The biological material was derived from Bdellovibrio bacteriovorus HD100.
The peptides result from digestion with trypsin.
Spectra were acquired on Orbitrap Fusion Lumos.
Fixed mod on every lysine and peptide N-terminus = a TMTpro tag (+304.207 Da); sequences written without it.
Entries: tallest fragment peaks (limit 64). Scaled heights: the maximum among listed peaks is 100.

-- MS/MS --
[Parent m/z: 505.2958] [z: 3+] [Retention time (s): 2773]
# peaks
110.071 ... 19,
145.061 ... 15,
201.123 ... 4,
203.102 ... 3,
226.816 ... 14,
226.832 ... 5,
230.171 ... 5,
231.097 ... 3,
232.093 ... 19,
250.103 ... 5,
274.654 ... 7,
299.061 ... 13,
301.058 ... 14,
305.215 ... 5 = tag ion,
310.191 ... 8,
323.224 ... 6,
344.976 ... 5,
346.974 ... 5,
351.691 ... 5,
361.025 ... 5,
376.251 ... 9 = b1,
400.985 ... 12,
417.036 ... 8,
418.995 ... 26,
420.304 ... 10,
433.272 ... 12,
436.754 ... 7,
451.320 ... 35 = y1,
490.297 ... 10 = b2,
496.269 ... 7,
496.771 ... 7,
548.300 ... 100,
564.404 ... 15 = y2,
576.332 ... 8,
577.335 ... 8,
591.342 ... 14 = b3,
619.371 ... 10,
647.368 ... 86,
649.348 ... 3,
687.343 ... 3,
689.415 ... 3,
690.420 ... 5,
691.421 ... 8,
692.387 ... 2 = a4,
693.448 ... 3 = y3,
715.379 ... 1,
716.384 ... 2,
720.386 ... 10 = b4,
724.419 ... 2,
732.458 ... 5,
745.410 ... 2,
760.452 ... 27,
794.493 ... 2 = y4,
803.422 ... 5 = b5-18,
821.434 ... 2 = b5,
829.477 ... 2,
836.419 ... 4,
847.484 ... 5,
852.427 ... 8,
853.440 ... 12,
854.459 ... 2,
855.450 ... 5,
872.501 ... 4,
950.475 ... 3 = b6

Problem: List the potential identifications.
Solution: ANTETELK - 99%

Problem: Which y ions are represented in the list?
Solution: y1, y2, y3 and y4.

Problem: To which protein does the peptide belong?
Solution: HAMP domain-containing protein (AZI87_09810, A0A162H1X8), residues 158 to 165 (other genes whose proteins hold it: 3).

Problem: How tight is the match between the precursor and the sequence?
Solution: Theoretical m/z = 505.2954, thus error = +0.7 ppm.